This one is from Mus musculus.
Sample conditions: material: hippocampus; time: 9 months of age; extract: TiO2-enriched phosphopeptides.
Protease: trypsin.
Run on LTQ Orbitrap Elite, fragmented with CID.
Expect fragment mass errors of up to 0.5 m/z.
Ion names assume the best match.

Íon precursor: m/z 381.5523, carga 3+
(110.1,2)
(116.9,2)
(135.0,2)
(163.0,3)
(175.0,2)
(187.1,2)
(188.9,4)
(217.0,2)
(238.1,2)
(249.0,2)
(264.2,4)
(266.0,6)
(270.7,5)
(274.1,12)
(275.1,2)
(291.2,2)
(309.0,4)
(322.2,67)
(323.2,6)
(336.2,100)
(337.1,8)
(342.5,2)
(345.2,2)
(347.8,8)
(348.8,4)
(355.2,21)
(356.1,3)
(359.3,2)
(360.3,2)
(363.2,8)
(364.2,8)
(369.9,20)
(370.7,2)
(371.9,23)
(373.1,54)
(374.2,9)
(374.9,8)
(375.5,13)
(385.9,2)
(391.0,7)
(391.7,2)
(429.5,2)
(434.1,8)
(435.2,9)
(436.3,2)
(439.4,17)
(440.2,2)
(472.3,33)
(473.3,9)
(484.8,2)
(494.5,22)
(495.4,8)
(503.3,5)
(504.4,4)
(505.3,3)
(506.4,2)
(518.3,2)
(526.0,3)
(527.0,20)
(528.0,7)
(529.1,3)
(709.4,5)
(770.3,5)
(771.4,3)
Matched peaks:
mz,ion
435.2,b8^2
371.9,y3 or b4
375.5,precursor-18^3
Rank 1: GNVTRSRPQK (confidence 0.35)